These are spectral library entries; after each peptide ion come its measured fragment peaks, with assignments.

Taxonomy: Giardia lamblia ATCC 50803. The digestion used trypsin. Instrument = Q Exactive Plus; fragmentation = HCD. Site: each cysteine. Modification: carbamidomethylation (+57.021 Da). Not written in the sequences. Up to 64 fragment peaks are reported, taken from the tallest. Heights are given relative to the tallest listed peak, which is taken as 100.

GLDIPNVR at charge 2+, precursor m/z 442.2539
```text
66.469 [4%]
66.473 [3%]
66.476 [2%]
70.066 [14%] [immonium P]
72.081 [30%] [immonium V]
74.061 [3%]
84.045 [6%]
84.081 [9%]
86.097 [100%] [immonium L/I]
87.056 [2%] [immonium N]
88.040 [2%] [immonium D]
102.055 [9%]
104.053 [3%]
110.071 [3%]
115.087 [3%]
120.081 [11%]
129.102 [8%]
130.050 [5%]
130.086 [3%]
136.076 [10%]
143.118 [68%] [a2]
145.097 [3%]
147.113 [10%]
148.060 [10%]
155.082 [3%]
157.134 [2%]
158.092 [2%] [y1-NH3]
171.113 [32%] [b2]
171.149 [2%]
173.092 [3%]
175.119 [9%] [y1]
182.082 [2%]
183.076 [3%]
185.129 [3%]
185.165 [12%]
197.128 [3%]
199.181 [2%]
201.123 [14%] [LD-CO internal]
212.103 [3%] [PN internal]
213.159 [4%]
214.154 [3%]
215.139 [2%]
229.119 [3%] [LD internal]
229.154 [22%]
243.147 [4%] [y4++]
247.128 [2%]
259.092 [2%]
260.197 [5%]
263.140 [2%]
278.152 [2%]
286.139 [38%] [b3]
311.171 [2%] [PNV internal]
371.229 [3%]
373.280 [2%]
388.231 [2%] [y3]
425.215 [2%]
438.309 [2%]
444.318 [6%]
468.255 [6%] [y4-NH3]
485.283 [64%] [y4]
557.403 [2%]
598.368 [13%] [y5]
669.294 [2%]
713.392 [20%] [y6]
```
Certainty: 0.99

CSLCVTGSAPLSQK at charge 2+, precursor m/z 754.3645
```text
110.072 [17%]
120.081 [10%]
129.102 [30%] [y1-H2O]
130.086 [8%] [y1-NH3]
133.043 [33%] [a1]
136.076 [28%]
147.076 [11%]
147.113 [24%] [y1]
157.061 [13%]
169.097 [13%] [AP internal]
171.077 [8%]
173.128 [19%] [SL-CO internal]
175.119 [23%]
185.165 [9%]
199.071 [9%]
199.180 [60%]
201.124 [16%] [SL internal]
214.119 [14%]
216.098 [21%] [SQ internal]
220.075 [18%] [a2]
227.176 [14%]
230.059 [20%] [b2-H2O]
232.111 [12%] [CV-CO internal]
234.108 [22%]
248.070 [46%] [b2]
256.129 [8%] [SAP internal]
260.106 [9%] [CV internal]
274.122 [12%] [LC internal]
288.203 [10%]
313.114 [16%]
343.142 [57%] [b3-H2O]
361.153 [55%] [b3]
362.203 [27%] [y3]
378.180 [15%]
402.198 [22%]
430.175 [19%]
521.182 [20%] [b4]
572.341 [84%] [y5]
643.378 [18%] [y6]
647.336 [10%]
662.349 [9%]
730.411 [12%] [y7]
744.870 [22%]
745.370 [23%]
763.392 [28%]
787.431 [49%] [y8]
815.383 [10%]
862.464 [12%]
878.501 [9%]
888.478 [100%] [y9]
890.500 [9%]
949.496 [21%]
958.933 [9%]
967.455 [18%]
987.548 [43%] [y10]
991.577 [14%]
1016.948 [9%]
1017.436 [9%]
1034.518 [19%]
1045.472 [10%]
1064.523 [24%]
1104.669 [12%]
1147.579 [36%] [y11]
1260.664 [12%] [y12]
```
Certainty: 0.99

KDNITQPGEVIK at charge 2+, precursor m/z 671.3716
```text
101.071 [20%] [immonium Q]
101.108 [11%] [a1]
102.055 [28%] [immonium E]
110.072 [17%]
120.081 [11%]
129.102 [100%] [y1-H2O]
130.086 [27%] [y1-NH3]
133.044 [16%]
133.061 [35%]
136.076 [48%]
147.113 [59%] [y1]
157.133 [12%]
159.077 [10%]
169.098 [9%]
171.077 [11%]
172.108 [9%]
173.056 [10%]
175.119 [26%]
187.108 [10%]
187.145 [10%]
189.088 [10%]
190.082 [15%]
215.139 [16%]
226.119 [18%] [b2-H2O]
230.115 [9%]
244.129 [21%] [b2]
246.127 [27%]
248.161 [10%]
260.196 [26%] [y2]
283.140 [25%] [QPG internal]
284.125 [12%] [PGE internal]
291.130 [21%]
341.147 [13%] [b3-NH3]
359.268 [10%] [y3]
360.141 [11%]
383.192 [19%] [PGEV internal]
443.264 [14%] [a4]
454.235 [10%] [b4-NH3]
468.715 [13%]
471.258 [14%] [b4]
492.240 [10%] [b9++]
534.779 [9%]
572.307 [9%] [b5]
626.296 [15%]
642.382 [66%] [y6]
653.333 [9%]
654.287 [48%]
662.865 [15%] [p-NH3++]
683.337 [11%] [b6-NH3]
700.363 [24%] [b6]
701.300 [18%]
714.350 [14%]
753.416 [14%] [y7-NH3]
814.381 [9%]
871.488 [41%] [y8]
936.424 [33%]
983.484 [18%] [b9]
1049.511 [9%]
1050.510 [13%]
1066.452 [12%]
1082.548 [35%] [b10]
1098.609 [13%] [y10]
1195.627 [12%] [b11]
1213.650 [24%] [y11]
```
Certainty: 0.99